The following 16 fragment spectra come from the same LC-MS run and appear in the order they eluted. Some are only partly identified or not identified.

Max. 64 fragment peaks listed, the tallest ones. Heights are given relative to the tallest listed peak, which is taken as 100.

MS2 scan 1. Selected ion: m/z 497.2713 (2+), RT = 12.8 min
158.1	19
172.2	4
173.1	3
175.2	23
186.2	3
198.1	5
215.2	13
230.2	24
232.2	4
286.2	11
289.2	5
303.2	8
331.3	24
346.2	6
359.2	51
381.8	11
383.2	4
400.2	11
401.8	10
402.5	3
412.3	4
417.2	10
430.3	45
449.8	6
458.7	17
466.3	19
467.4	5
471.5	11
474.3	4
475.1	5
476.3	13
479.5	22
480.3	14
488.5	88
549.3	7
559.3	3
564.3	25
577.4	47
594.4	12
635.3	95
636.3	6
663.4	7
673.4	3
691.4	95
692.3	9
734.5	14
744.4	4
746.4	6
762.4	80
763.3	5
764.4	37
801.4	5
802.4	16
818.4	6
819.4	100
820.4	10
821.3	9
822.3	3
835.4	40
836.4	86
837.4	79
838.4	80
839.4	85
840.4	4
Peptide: [+229.1629]-EAFNAGR
P(correct): 99%
Alternative assignments: n/a
Matched intensity: 56% | Stretches of unproven order: none
Peak assignments:
ion	m/z
y1-17	158.1
y1	175.2
y2-17	215.2
y2	232.2
y3-17	286.2
y3	303.2
a1	331.3
b1	359.2
y4-17	400.2
b2-18	412.3
y4	417.2
b2	430.3
p-18^2	488.5
a3	549.3
b3-18	559.3
y5	564.3
b3	577.4
y6	635.3
y6 iso1	636.3
a4	663.4
b4-18	673.4
b4	691.4
b4 iso1	692.3
b5-18	744.4
b5	762.4
b5 iso1	763.3
b6-18	801.4
b6-17	802.4
b6	819.4
b6 iso1	820.4

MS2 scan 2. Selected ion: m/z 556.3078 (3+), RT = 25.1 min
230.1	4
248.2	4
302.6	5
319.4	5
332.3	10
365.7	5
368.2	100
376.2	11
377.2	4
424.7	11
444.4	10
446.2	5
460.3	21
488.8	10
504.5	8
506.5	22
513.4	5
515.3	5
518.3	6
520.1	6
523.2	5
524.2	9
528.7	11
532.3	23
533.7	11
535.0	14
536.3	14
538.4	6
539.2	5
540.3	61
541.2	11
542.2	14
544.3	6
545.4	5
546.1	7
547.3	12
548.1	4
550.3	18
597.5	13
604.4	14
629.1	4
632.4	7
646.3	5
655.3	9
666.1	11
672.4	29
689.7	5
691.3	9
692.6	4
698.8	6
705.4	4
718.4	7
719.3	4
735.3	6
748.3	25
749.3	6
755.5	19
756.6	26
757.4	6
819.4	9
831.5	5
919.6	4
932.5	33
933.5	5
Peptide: [+229.1629]-RAYDLAGSC[+125.0477]K[+229.1629]
P(correct): 99%
Alternative assignments: n/a
Matched intensity: 43% | Stretches of unproven order: R1-Y3
Peak assignments:
ion	m/z
b4^2	368.2
y1	376.2
b5^2	424.7
b6^2	460.3
b7^2	488.8
y7^2	524.2
b8^2	532.3
p-18^3	550.3
y2	604.4
b9^2	646.3
y3	691.3
b4-17	718.4
b4-17 iso1	719.3
b4	735.3
y4	748.3
y4 iso1	749.3
y5	819.4
b6	919.6
y6	932.5
y6 iso1	933.5

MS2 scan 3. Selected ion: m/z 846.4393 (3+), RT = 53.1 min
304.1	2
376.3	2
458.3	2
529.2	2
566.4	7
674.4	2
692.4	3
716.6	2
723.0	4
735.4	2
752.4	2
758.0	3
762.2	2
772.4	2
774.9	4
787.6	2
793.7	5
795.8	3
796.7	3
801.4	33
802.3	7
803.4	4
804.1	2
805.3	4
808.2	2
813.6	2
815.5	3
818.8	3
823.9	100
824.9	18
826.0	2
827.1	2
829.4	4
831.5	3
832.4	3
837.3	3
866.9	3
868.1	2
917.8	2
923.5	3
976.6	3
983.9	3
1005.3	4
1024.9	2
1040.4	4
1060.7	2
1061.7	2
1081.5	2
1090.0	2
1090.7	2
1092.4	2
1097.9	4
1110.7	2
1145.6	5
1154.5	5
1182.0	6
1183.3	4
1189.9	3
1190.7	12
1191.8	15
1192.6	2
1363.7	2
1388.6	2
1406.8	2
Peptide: [+229.1629]-EVAYLGNEVSDEEC[+125.0477]LK[+229.1629]R
P(correct): 90%
Alternative assignments: n/a
Matched intensity: 39% | Stretches of unproven order: E1-V2, G6-N7, E8-D11, E12-K16
Peak assignments:
ion	m/z
b2	458.3
y6^2	566.4
b4	692.4
b5	805.3
b13-18^2	823.9
y12^2	866.9
y13^2	923.5
b7	976.6
y14^2	1005.3
b16^2	1182.0
b11	1406.8

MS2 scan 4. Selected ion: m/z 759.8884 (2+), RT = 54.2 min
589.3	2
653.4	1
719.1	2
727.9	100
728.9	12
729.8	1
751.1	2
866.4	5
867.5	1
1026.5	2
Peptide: [+229.1629]-FM[+15.9949]EPYIFGNR
P(correct): 60%
Alternative assignments: n/a
Peak assignments:
ion	m/z
y5-17	589.3
b3	653.4
y7	866.4
y7 iso1	867.5
b6	1026.5

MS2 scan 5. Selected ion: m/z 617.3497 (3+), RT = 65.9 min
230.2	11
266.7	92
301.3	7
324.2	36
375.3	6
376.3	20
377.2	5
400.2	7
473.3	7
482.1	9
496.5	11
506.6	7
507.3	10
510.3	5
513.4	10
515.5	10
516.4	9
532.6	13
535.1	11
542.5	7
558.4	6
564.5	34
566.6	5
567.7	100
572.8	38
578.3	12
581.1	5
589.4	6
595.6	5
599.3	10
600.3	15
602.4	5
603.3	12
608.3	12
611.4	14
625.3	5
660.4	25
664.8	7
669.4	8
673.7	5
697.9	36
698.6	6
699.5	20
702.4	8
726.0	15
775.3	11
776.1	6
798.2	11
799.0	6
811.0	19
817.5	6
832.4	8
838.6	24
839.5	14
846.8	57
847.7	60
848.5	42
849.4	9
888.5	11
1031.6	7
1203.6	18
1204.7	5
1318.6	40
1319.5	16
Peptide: [+229.1629]-AVLFC[+125.0477]LSDDK[+229.1629]R
P(correct): 99%
Alternative assignments: n/a
Matched intensity: 35% | Stretches of unproven order: L6-D8
Peak assignments:
ion	m/z
y2^2	266.7
b1	301.3
y3^2	324.2
b2	400.2
y6^2	482.1
b3	513.4
y2	532.6
b8^2	602.4
p-18^3	611.4
b4	660.4
y8^2	669.4
y9^2	726.0
y10^2	775.3
y5-17	832.4
b10^2	838.6
b5	888.5
b8	1203.6
b8 iso1	1204.7
b9	1318.6
b9 iso1	1319.5

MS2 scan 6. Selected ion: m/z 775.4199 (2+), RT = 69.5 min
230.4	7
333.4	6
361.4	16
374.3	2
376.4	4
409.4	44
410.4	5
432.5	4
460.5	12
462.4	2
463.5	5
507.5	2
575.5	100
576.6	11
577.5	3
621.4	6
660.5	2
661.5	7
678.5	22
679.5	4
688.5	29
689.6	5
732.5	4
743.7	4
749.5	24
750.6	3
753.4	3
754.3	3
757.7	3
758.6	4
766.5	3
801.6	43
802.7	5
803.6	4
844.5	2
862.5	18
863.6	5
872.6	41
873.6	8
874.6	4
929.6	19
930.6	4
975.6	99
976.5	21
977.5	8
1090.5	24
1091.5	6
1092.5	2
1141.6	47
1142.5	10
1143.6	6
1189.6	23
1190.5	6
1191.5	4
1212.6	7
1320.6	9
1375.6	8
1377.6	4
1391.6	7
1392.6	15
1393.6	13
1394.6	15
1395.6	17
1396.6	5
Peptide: [+229.1629]-MVDLLAGPDAYR
P(correct): 99%
Alternative assignments: n/a
Matched intensity: 81% | Stretches of unproven order: P8-D9, A10-Y11
Peak assignments:
ion	m/z
a1	333.4
b1	361.4
y3	409.4
y3 iso1	410.4
a2	432.5
b2	460.5
y4-17	507.5
b3	575.5
b3 iso1	576.6
y5	621.4
y6-17	661.5
y6	678.5
y6 iso1	679.5
b4	688.5
b4 iso1	689.6
y7-17	732.5
y7	749.5
y7 iso1	750.6
p-18^2	766.5
b5	801.6
b5 iso1	802.7
y8-18	844.5
y8	862.5
y8 iso1	863.6
b6	872.6
b6 iso1	873.6
b7	929.6
b7 iso1	930.6
y9	975.6
y9 iso1	976.5
y10	1090.5
y10 iso1	1091.5
b9	1141.6
b9 iso1	1142.5
y11	1189.6
y11 iso1	1190.5
b11	1375.6

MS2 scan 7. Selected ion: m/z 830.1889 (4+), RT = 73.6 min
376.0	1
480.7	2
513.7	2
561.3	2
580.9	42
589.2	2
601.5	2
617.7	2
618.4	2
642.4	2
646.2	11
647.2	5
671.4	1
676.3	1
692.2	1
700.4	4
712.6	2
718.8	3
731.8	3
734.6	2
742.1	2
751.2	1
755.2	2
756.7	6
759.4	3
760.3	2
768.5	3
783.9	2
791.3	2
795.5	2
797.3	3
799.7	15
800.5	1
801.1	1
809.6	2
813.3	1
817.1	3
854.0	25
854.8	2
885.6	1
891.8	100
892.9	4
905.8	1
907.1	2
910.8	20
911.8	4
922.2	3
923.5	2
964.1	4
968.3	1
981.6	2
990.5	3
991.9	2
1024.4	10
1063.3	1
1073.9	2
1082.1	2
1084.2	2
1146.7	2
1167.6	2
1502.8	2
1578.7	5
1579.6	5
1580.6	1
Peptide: [+229.1629]-RTPSLLEQEVK[+229.1629]PSTELEYLGPDEND
P(correct): 99%
Alternative assignments: n/a
Matched intensity: 71% | Stretches of unproven order: R1-K11, P12-E15, L16-E17, G20-E23, N24-D25
Peak assignments:
ion	m/z
b11^3	580.9
y6	646.2
y6 iso1	647.2
b15^3	718.8
y7	759.4
b17^3	799.7
b18^3	854.0
b19^3	891.8
b20^3 or b12-17^2	910.8
y8	922.2
b23^3	1024.4
y14	1578.7
y14 iso1	1579.6

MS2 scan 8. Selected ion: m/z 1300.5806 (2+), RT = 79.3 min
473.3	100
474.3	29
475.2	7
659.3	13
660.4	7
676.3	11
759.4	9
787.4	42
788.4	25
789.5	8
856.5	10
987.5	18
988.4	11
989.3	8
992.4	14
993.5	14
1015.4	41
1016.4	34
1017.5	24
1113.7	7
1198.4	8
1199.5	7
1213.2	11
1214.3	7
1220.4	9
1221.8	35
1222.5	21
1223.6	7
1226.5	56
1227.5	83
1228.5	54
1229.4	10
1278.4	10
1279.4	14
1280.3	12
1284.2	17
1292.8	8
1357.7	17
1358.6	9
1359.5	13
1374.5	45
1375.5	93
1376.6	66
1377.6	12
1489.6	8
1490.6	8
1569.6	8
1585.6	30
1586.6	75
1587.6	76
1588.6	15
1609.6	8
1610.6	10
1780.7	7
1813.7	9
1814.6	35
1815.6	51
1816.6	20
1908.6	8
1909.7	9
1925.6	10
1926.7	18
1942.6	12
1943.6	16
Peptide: [+229.1629]-AGDWQC[+125.0477]PNPGC[+125.0477]GNQNFAWR
P(correct): 90%
Alternative assignments: n/a
Matched intensity: 31% | Stretches of unproven order: A1-D3, P7-N8, P9-G10, G12-R19
Peak assignments:
ion	m/z
b3	473.3
b3 iso1	474.3
b4	659.3
b4 iso1	660.4
y5-17	676.3
a5	759.4
b5	787.4
b5 iso1	788.4
a6	987.5
y8	992.4
b6	1015.4
a8	1198.4
y9	1220.4
b8	1226.5
y11	1374.5
y13	1585.6
y14	1813.7

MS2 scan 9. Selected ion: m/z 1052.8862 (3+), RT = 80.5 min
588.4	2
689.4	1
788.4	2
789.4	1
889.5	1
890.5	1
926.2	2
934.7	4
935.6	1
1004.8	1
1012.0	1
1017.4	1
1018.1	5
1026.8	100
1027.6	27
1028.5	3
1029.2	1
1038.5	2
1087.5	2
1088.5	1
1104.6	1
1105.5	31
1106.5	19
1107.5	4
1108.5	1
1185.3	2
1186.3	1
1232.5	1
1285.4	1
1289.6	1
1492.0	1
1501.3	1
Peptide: [+229.1629]-GTTVTVTTDPSPPTITIPEELREGMER
P(correct): 90%
Alternative assignments: n/a
Matched intensity: 70% | Stretches of unproven order: G1-V6, T7-D9, P10-S11, P12-R27
Peak assignments:
ion	m/z
b6	788.4
b6 iso1	789.4
y16-17^2	926.2
y16^2	934.7
y18^2	1026.8
b9	1105.5
b9 iso1	1106.5

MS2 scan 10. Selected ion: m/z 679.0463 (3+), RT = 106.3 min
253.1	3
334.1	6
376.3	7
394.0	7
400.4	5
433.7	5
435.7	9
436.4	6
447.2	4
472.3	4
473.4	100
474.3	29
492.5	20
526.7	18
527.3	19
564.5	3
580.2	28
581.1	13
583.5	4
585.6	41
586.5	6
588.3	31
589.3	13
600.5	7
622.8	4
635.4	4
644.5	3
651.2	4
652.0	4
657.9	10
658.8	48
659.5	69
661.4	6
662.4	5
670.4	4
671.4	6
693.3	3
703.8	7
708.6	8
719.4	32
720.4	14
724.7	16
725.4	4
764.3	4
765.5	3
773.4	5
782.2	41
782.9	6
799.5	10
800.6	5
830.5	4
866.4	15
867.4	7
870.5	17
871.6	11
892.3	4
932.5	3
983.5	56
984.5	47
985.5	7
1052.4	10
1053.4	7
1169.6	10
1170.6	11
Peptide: [+229.1629]-INTLQAIWM[+15.9949]MDPK[+229.1629]
P(correct): 99%
Alternative assignments: n/a
Matched intensity: 63% | Stretches of unproven order: I1-L4
Peak assignments:
ion	m/z
y1	376.3
y5^2	433.7
b6^2	435.7
y2	473.4
y2 iso1	474.3
b7^2	492.5
y6^2	526.7
y7^2	583.5
b8^2	585.6
y3	588.3
y3 iso1	589.3
b9^2	658.8
b4	671.4
y4	719.4
y4 iso1	720.4
b10^2	724.7
b11^2	782.2
b5	799.5
b5 iso1	800.6
b12^2	830.5
y5	866.4
y5 iso1	867.4
b6	870.5
b6 iso1	871.6
b7	983.5
y6	1052.4
y6 iso1	1053.4
b8	1169.6

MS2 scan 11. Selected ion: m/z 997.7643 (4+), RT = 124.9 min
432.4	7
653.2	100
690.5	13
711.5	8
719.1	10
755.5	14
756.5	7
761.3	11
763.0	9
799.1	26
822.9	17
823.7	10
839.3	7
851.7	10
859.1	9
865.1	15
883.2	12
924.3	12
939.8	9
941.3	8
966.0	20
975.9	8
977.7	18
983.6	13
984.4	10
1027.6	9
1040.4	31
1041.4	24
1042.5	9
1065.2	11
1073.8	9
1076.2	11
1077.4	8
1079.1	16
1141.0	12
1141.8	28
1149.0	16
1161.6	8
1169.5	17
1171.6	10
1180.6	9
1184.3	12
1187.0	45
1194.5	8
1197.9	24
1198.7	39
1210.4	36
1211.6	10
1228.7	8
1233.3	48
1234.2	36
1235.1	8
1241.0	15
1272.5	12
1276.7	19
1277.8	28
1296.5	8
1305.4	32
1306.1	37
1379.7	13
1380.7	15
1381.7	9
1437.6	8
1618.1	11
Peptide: [+229.1629]-VWPPADRGPVPSTSGLSSEMLASGPIEGC[+125.0477]PLLAGER
P(correct): 90%
Alternative assignments: n/a
Matched intensity: 36% | Stretches of unproven order: V1-V10, P11-S14, G15-M20, P25-I26, P30-L32, A33-R36
Peak assignments:
ion	m/z
y4	432.4
b10^2	653.2
y12^2	690.5
y13^2	719.1
y7	755.5
y7 iso1	756.5
b14^2	839.3
y8	983.6
y9	1040.4
y9 iso1	1041.4
b20^2	1141.0
y10	1169.5
b21^2	1197.9
b22^2	1233.3
b23^2 or a10	1276.7
b24^2	1305.4
y12	1379.7

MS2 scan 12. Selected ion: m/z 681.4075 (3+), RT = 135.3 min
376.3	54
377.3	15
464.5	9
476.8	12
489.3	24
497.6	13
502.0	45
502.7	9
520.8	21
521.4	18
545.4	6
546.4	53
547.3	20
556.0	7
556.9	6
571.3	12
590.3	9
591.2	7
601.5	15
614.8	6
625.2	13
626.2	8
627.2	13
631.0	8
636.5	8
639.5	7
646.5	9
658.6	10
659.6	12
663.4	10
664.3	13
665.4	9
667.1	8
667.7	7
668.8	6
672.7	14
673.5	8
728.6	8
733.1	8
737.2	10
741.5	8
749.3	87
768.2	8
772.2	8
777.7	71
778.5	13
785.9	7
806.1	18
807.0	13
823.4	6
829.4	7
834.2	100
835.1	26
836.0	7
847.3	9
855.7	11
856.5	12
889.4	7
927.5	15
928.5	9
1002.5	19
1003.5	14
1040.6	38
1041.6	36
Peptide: [+229.1629]-EVIIDQLPDLMGLK[+229.1629]
P(correct): 90%
Alternative assignments: n/a
Matched intensity: 55% | Stretches of unproven order: E1-I3, I4-Q6, P8-D9, L10-M11
Peak assignments:
ion	m/z
y1	376.3
y1 iso1	377.3
y2	489.3
y7^2	502.0
b7^2	520.8
y3	546.4
y3 iso1	547.3
b3	571.3
b9^2	627.2
b11^2	749.3
b12^2	777.7
b13^2	834.2
b6	927.5
b6 iso1	928.5
y7	1002.5
y7 iso1	1003.5
b7	1040.6

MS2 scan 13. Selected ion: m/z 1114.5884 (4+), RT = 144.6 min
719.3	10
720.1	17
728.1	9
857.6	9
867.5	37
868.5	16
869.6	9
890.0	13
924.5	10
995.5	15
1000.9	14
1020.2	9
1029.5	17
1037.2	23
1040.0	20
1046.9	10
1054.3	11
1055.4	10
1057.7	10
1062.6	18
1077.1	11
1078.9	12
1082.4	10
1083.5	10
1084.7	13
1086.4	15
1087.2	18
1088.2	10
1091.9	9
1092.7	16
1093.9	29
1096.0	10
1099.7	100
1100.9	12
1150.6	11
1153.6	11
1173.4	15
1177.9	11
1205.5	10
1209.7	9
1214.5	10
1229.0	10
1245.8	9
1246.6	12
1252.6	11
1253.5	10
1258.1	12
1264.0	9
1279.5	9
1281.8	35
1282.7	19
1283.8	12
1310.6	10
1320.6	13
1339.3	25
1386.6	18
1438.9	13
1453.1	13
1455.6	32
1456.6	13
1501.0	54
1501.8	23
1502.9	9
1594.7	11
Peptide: [+229.1629]-YTLSYTAGPQGSPLLDPDIQITGNNIMLVASQPALQGPER
P(correct): 90%
Alternative assignments: n/a
Matched intensity: 29% | Stretches of unproven order: Y1-A7, P9-S12, P13-L15, P17-L28, A30-S31, P33-R40
Peak assignments:
ion	m/z
y8	867.5
y8 iso1	868.5
y9	995.5
b7	1029.5
b8	1086.4
y11	1153.6
y12	1252.6
y12 iso1	1253.5
y24^2	1281.8
y25^2	1339.3
b12	1455.6
b12 iso1	1456.6
y28^2	1501.0

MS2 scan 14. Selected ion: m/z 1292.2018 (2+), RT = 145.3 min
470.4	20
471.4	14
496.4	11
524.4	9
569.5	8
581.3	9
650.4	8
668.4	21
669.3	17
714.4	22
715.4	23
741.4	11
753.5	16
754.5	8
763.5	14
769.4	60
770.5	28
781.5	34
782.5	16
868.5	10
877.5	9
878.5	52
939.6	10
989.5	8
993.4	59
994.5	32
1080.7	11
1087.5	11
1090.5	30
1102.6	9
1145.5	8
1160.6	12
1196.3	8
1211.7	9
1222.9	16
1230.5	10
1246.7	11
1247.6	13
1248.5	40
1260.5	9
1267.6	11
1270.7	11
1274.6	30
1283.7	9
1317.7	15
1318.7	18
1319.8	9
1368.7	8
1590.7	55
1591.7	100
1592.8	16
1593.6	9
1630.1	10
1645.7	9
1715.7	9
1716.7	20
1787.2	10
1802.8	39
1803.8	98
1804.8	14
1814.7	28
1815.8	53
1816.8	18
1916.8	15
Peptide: [+229.1629]-FFGSLPDSWASGYAVPVVTVVR
P(correct): 99%
Alternative assignments: n/a
Matched intensity: 45% | Stretches of unproven order: F1-F2, S11-G12, P16-R22
Peak assignments:
ion	m/z
a2	496.4
b2	524.4
b3	581.3
b4-18	650.4
b4	668.4
a5	753.5
b5-18	763.5
y7	769.4
y7 iso1	770.5
b5	781.5
b5 iso1	782.5
y8	868.5
b6	878.5
y9	939.6
b7	993.4
b7 iso1	994.5
b8	1080.7
y10	1102.6
y12	1246.7
b9-18	1248.5
y13	1317.7
y15	1590.7
b14	1715.7
y17	1802.8
b15	1814.7

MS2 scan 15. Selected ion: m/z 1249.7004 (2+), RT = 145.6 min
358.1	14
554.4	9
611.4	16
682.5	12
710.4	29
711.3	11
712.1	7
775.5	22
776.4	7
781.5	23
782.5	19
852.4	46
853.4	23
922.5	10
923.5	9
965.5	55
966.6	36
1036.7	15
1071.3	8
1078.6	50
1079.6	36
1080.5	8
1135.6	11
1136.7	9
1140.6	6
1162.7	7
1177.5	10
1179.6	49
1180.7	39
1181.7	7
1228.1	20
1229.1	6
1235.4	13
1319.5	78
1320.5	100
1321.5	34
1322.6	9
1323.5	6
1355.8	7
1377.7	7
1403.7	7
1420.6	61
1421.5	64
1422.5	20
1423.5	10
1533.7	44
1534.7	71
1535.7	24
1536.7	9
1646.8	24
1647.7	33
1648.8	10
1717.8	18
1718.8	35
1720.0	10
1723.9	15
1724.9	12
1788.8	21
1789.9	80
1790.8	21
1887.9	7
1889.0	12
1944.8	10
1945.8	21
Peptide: [+229.1629]-QPVGVAAIITPWNFPSAMITR
P(correct): 99%
Alternative assignments: n/a
Matched intensity: 56% | Stretches of unproven order: P2-V3, P11-N13, P15-R21
Peak assignments:
ion	m/z
b1	358.1
b3	554.4
b4	611.4
b5	710.4
b5 iso1	711.3
y7	775.5
y7 iso1	776.4
b6	781.5
b7	852.4
b7 iso1	853.4
y8	922.5
b8	965.5
b8 iso1	966.6
y20^2	1071.3
b9	1078.6
b9 iso1	1079.6
b10-17	1162.7
b10	1179.6
b10 iso1	1180.7
y11	1319.5
y12-17	1403.7
y12	1420.6
y12 iso1	1421.5
y13	1533.7
y14	1646.8
y15	1717.8
b14	1723.9
b14 iso1	1724.9
y16	1788.8
y17	1887.9
y18	1944.8

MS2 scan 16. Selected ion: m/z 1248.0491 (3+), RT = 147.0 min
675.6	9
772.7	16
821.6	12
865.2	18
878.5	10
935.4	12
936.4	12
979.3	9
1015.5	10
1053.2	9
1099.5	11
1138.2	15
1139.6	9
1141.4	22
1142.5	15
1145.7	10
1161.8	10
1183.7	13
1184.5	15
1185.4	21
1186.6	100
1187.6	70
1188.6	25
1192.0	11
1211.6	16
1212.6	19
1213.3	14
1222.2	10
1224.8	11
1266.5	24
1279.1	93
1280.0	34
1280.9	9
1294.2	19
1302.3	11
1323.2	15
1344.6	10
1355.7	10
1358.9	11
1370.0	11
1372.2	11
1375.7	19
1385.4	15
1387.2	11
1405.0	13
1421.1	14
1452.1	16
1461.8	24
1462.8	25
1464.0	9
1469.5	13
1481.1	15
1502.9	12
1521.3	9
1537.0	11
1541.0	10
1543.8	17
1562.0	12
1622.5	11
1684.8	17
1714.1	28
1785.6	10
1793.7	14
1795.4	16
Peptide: [+229.1629]-SPIFFNYLYSPVEVEALK[+229.1629]PNVNVSSLK[+229.1629]
P(correct): 90%
Alternative assignments: n/a
Matched intensity: 37% | Stretches of unproven order: S1-N6, P11-L17, P19-K27
Peak assignments:
ion	m/z
y10^2	772.7
b6	935.4
y17^2	1141.4
y18^2	1184.5
y9	1186.6
y9 iso1	1187.6
b8	1211.6
y19^2	1266.5
b18^2	1279.1
y20^2	1323.2
b10 or y22^2	1461.8
y10	1543.8

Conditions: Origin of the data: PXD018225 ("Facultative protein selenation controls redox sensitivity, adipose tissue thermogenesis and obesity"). Sample source (organism): Mus musculus. Tissue homogenized with TCEP and iodoacetamide or NEM alkylation, LysC/trypsin digestion, C18 SPE; nanoLC C18 180 min gradient, data-dependent MS/MS on Orbitrap (Fusion/Velos), some experiments with TMT SPS-MS3 quantitation. Protease used: trypsin. Tandem mass spectra were obtained on LTQ Orbitrap Velos by means of CID fragmentation. Fragment masses are of low resolution, good to about 0.5 m/z.